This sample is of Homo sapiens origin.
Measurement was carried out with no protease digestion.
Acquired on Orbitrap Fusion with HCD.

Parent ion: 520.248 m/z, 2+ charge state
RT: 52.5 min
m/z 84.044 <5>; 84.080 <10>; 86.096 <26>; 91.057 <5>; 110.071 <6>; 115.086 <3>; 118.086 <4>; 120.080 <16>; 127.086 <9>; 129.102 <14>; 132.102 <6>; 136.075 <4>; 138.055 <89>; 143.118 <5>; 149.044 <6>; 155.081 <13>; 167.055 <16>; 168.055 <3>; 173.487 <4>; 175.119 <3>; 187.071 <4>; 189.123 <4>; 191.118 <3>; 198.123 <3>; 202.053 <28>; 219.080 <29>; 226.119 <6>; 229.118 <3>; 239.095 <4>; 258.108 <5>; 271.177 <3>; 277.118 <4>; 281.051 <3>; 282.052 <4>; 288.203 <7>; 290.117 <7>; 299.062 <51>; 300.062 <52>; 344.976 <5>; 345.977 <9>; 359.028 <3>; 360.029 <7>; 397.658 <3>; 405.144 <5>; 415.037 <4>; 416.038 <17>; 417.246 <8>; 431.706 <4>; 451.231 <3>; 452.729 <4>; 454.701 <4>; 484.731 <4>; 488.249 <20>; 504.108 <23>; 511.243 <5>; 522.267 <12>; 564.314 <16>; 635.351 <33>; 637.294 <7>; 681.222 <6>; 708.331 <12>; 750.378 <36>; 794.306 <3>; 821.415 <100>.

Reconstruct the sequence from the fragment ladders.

Precursor m/z 520.248 at 2+ works out to 1038.481 Da neutral mass.

Take water plus a proton (19.018) as the start and read the y series from the C-terminus:
y1 132.102: +113.084 = L/I
y2 288.203: +156.101 = R
y3 417.246: +129.043 = E
y4 564.314: +147.068 = F
y5 635.351: +71.037 = A
y6 750.378: +115.027 = D
y7 821.415: +71.037 = A
Delta mass, final y ion to intact peptide (MH+): 218.07 = perhaps A + M(+15.99), or M + S (order unknown)

The b series is read from the N-terminus and starts from a proton (1.007):
b2 219.080: +218.073 = perhaps A + M(+15.99), or M + S (order unknown)
b3 290.117: +71.037 = A
b4 405.144: +115.027 = D

So far the sequence reads [gap 218.073]ADAFERL, with masses in place of the unread parts. Mass does not tell L from I, so L stands for either.

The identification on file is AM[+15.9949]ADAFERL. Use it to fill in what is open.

218.073: AM[+15.9949], 218.073 by calculation
The whole peptide comes to 1038.480 Da, against 1038.481 measured.

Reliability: 99%
Peak assignments: {"E-H2O immonium": 84.04, "L/I immonium": 86.10, "F immonium": 120.08, "y1": 132.10, "b2-CH4SO": 155.08, "b2": 219.08, "b3-CH4SO": 226.12, "int ADA": 258.11, "y2-NH3": 271.18, "y2": 288.20, "b3": 290.12, "b4": 405.14, "y3": 417.25, "y8-CH4SO^2": 452.73, "b8^2": 454.70, "y8^2": 484.73, "prec-CH4SO^2": 488.25, "prec-H2O^2": 511.24, "y4": 564.31, "y5": 635.35, "y6": 750.38, "y7": 821.42}